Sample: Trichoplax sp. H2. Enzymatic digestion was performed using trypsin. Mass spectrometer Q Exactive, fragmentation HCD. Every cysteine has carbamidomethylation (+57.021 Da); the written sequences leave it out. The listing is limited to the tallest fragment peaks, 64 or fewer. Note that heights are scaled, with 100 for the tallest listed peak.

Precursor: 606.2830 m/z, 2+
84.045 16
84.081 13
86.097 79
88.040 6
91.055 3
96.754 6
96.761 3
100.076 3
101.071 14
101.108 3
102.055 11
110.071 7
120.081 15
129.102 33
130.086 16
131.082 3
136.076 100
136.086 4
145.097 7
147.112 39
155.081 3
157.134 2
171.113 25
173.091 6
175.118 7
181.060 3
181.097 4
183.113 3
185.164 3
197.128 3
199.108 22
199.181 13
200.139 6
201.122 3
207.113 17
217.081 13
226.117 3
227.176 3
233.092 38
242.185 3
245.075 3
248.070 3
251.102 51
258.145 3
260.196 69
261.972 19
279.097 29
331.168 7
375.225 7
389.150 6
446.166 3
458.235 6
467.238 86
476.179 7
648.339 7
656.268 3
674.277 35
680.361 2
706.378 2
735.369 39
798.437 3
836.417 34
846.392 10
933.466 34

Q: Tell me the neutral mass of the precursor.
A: The neutral mass is 1210.551 Da, from (m/z − 1.00728) × 2.

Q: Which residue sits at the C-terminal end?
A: Lysine [K].

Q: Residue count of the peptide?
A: Residue count: 10.

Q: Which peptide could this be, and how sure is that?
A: YDPTSCLDIK - very high, 99%

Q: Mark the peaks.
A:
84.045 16 unassigned
84.081 13 immonium K-NH3
86.097 79 immonium L/I
88.040 6 immonium D
91.055 3 unassigned
96.754 6 unassigned
96.761 3 unassigned
100.076 3 unassigned
101.071 14 unassigned
101.108 3 immonium K
102.055 11 unassigned
110.071 7 unassigned
120.081 15 unassigned
129.102 33 y1-H2O+
130.086 16 y1-NH3+
131.082 3 unassigned
136.076 100 immonium Y
136.086 4 unassigned
145.097 7 unassigned
147.112 39 y1+
155.081 3 unassigned
157.134 2 unassigned
171.113 25 PT-CO internal
173.091 6 unassigned
175.118 7 unassigned
181.060 3 unassigned
181.097 4 PT-H2O internal
183.113 3 unassigned
185.164 3 unassigned
197.128 3 unassigned
199.108 22 PT internal
199.181 13 unassigned
200.139 6 unassigned
201.122 3 unassigned
207.113 17 unassigned
217.081 13 unassigned
226.117 3 unassigned
227.176 3 unassigned
233.092 38 unassigned
242.185 3 y2-H2O+
245.075 3 unassigned
248.070 3 SC internal
251.102 51 a2+
258.145 3 unassigned
260.196 69 y2+
261.972 19 unassigned
279.097 29 b2+
331.168 7 unassigned
375.225 7 y3+
389.150 6 CLD internal
446.166 3 unassigned
458.235 6 y8-H2O++
467.238 86 y8++
476.179 7 SCLD internal
648.339 7 y5+
656.268 3 unassigned
674.277 35 PTSCLD internal
680.361 2 unassigned
706.378 2 unassigned
735.369 39 y6+
798.437 3 unassigned
836.417 34 y7+
846.392 10 unassigned
933.466 34 y8+

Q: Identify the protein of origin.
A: Fibrinogen C-terminal domain-containing protein (TRIADDRAFT_59875, B3S6P1, Trichoplax adhaerens), residues 32 to 41.

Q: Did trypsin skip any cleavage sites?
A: Zero.

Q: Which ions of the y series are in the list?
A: y1, y2, y3, y5, y6, y7 and y8.